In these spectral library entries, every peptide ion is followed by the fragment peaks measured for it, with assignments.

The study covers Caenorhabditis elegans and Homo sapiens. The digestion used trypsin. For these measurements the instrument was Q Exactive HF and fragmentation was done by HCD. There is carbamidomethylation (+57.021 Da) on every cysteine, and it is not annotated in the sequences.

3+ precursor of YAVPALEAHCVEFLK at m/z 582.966
121.084 -- 7
123.116 -- 22
128.107 -- 7
129.102 -- 26 y1-18
130.086 -- 24 y1-17
136.075 -- 94 Imm-Y
141.102 -- 28 PA-28 internal
147.112 -- 38 y1
169.097 -- 42 PA internal
169.133 -- 6 VP-28 internal
173.128 -- 4
175.119 -- 23
184.169 -- 15
197.128 -- 5 VP internal
199.180 -- 8
207.112 -- 82 a2
207.134 -- 6
215.138 -- 6 LE-28 internal
233.164 -- 22 FL-28 internal
235.107 -- 100 b2
242.186 -- 4 y2-18
243.132 -- 4 LE internal
247.079 -- 5
260.196 -- 12 y2
261.159 -- 16 FL internal
269.139 -- 5
282.180 -- 16 PAL internal
289.151 -- 5
303.650 -- 7
312.177 -- 19
314.178 -- 4
331.197 -- 8
353.121 -- 11
381.114 -- 26
383.217 -- 19
407.264 -- 7 y3
411.218 -- 5
413.215 -- 5 b4-18
428.285 -- 10
482.260 -- 5 PALEA internal
494.202 -- 7
619.317 -- 6 PALEAH internal
646.301 -- 6
671.383 -- 5
697.330 -- 5
698.332 -- 9
707.362 -- 10 y12(2+)
725.397 -- 5
736.301 -- 9
793.374 -- 9
795.406 -- 11 y6
850.386 -- 4
878.413 -- 5
906.453 -- 11
923.538 -- 4
932.476 -- 10
976.446 -- 7
986.458 -- 4
997.548 -- 6
1003.505 -- 11 y8
1007.455 -- 10
1132.548 -- 9 y9
1154.536 -- 6
1354.394 -- 4
Assignment confidence: 0.99

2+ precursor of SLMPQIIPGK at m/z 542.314
75.151 -- 3
78.694 -- 3
84.044 -- 5 Imm-Q-17
84.081 -- 18 Imm-K-17
86.096 -- 75 Imm-L/I
87.055 -- 6
101.071 -- 7 Imm-Q
102.055 -- 6
104.053 -- 61 Imm-M
110.071 -- 9
115.086 -- 6
120.081 -- 26
129.101 -- 19 y1-18
130.086 -- 16 y1-17
136.076 -- 8
141.102 -- 4
147.112 -- 22 y1
157.133 -- 5
173.092 -- 5
173.128 -- 100 a2
175.118 -- 5
180.428 -- 4
182.772 -- 3
183.149 -- 5
198.123 -- 5 PQ-28 internal
201.103 -- 6
201.123 -- 89 b2
204.134 -- 10 y2
226.118 -- 40 PQ internal
229.118 -- 8
283.172 -- 5
287.139 -- 4
301.186 -- 73 y3
303.657 -- 21
339.158 -- 8
339.202 -- 64 PQI internal
339.245 -- 2
414.270 -- 14 y4
424.295 -- 8
452.285 -- 33 PQII internal
470.244 -- 8 LMPQ internal
527.352 -- 7 y5
549.336 -- 5 PQIIP internal
583.322 -- 5
752.469 -- 24 y7
807.283 -- 4
Assignment confidence: 0.99

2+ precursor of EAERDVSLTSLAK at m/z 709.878
102.055 -- 7 a1
110.071 -- 8
129.102 -- 100 y1-18
129.112 -- 7 Imm-R
130.086 -- 54 y1-17
136.075 -- 7
147.112 -- 94 y1
171.076 -- 5
173.092 -- 5 a2
173.128 -- 7
183.076 -- 6 b2-18
183.149 -- 58
197.089 -- 9
197.128 -- 6 LT-18 internal
200.139 -- 18 y2-18
201.086 -- 6 b2
201.123 -- 14 y2-17
211.144 -- 67
215.138 -- 7 LT internal
218.149 -- 85 y2
221.482 -- 5
223.106 -- 16
241.081 -- 10
243.094 -- 63
243.134 -- 11
244.165 -- 7
251.103 -- 9
259.092 -- 12
284.159 -- 10
303.627 -- 6
303.667 -- 7
331.233 -- 16 y3
340.186 -- 57
354.127 -- 22
372.136 -- 13
372.181 -- 5
418.266 -- 18 y4
441.233 -- 6
465.159 -- 9
469.229 -- 26
483.167 -- 29
501.180 -- 8
519.313 -- 9 y5
526.754 -- 8
535.756 -- 7 b10-18(2+)
601.259 -- 8 b5
614.272 -- 5
682.316 -- 7 b6-18
700.326 -- 7 b6
700.871 -- 13 parent-18(2+)
719.426 -- 6 y7
769.345 -- 10 b7-18
787.353 -- 11 b7
812.388 -- 5
872.448 -- 6 a8
900.445 -- 15 b8
984.474 -- 6 b9-17
1001.491 -- 12 b9
1070.507 -- 26 b10-18
1088.515 -- 35 b10
1173.603 -- 23 a11
1201.607 -- 22 b11
1244.638 -- 11 a12
1272.640 -- 28 b12
Assignment confidence: 0.99

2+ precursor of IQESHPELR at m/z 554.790
84.044 -- 21 Imm-E-18
84.081 -- 4
86.096 -- 100 Imm-L/I
88.039 -- 3
101.071 -- 18 Imm-Q
102.055 -- 18 Imm-E
110.071 -- 18 Imm-H
120.081 -- 10
129.065 -- 3
129.102 -- 9
131.118 -- 27
132.102 -- 4
147.112 -- 4
157.097 -- 7
158.093 -- 5 y1-17
167.080 -- 4
175.119 -- 26 y1
178.133 -- 2
185.092 -- 6
197.102 -- 3 SH-28 internal
200.139 -- 3
208.096 -- 3
217.080 -- 3 ES internal
225.097 -- 8 SH internal
225.123 -- 10 b2-17
230.113 -- 3 QE-28 internal
233.094 -- 5
241.080 -- 3
242.150 -- 24 b2
243.079 -- 3
246.156 -- 36
258.108 -- 5 QE internal
261.154 -- 3
282.119 -- 4
288.202 -- 27 y2
329.038 -- 5
354.129 -- 4
357.033 -- 3
361.181 -- 7 y6-17(2+)
371.192 -- 4 b3
385.255 -- 8
437.177 -- 4
465.173 -- 4
468.205 -- 3
489.242 -- 3 y8-18(2+)
489.734 -- 5 y8-17(2+)
497.269 -- 5 y4-17
508.250 -- 8
514.298 -- 45 y4
567.289 -- 4
577.278 -- 3 b5-18
619.279 -- 3
637.290 -- 6
651.356 -- 10 y5
720.414 -- 14
738.389 -- 19 y6
748.321 -- 3
752.365 -- 3
766.328 -- 3
849.424 -- 4 y7-18
854.313 -- 4
867.432 -- 34 y7
978.464 -- 3 y8-17
995.487 -- 5 y8
Assignment confidence: 0.99